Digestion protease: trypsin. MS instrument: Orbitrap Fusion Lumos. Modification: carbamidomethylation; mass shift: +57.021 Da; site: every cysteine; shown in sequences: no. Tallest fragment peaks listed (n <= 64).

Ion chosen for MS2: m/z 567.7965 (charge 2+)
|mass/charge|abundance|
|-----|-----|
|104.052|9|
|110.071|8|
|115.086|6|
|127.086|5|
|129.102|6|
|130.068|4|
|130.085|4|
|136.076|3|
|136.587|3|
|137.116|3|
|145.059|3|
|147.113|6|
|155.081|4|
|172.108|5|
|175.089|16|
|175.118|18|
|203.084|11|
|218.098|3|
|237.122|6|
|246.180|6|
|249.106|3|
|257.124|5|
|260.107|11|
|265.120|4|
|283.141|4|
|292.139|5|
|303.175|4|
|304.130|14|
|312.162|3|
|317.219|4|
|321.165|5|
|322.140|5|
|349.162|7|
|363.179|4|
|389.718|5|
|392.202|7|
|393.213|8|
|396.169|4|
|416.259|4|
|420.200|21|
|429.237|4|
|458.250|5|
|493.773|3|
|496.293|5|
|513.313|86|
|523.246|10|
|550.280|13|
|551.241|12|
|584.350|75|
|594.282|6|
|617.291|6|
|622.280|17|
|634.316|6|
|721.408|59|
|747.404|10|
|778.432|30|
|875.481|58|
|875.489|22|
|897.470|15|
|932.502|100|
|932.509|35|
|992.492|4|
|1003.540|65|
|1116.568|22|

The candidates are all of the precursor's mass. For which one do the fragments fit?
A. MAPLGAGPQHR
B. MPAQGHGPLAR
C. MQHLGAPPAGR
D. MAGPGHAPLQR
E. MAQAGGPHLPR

Answer: D
Match counts for b and y ions: 4 for A, 4 for B, 5 for C, 15 for D and 4 for E.

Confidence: 99%
Annotation:
- 175.118: y1
- 303.175: y2
- 416.259: y3
- 513.313: y4
- 584.350: y5
- 721.408: y6
- 778.432: y7
- 389.718: y7 2+
- 875.481: y8
- 932.509: y9
- 1003.540: y10
- 203.084: b2
- 260.107: b3
- 551.241: b6
- 622.280: b7
- 496.293: y4-NH3
- 396.169: b5-H2O
- 175.089: a2
- 523.246: a6
- 594.282: a7
- 127.086: GP-CO internal
- 155.081: GP internal
- 283.141: AGPG internal
- 292.139: PGH internal
- 349.162: GPGH internal
- 363.179: PGHA internal
- 104.052: imm M
- 110.071: imm H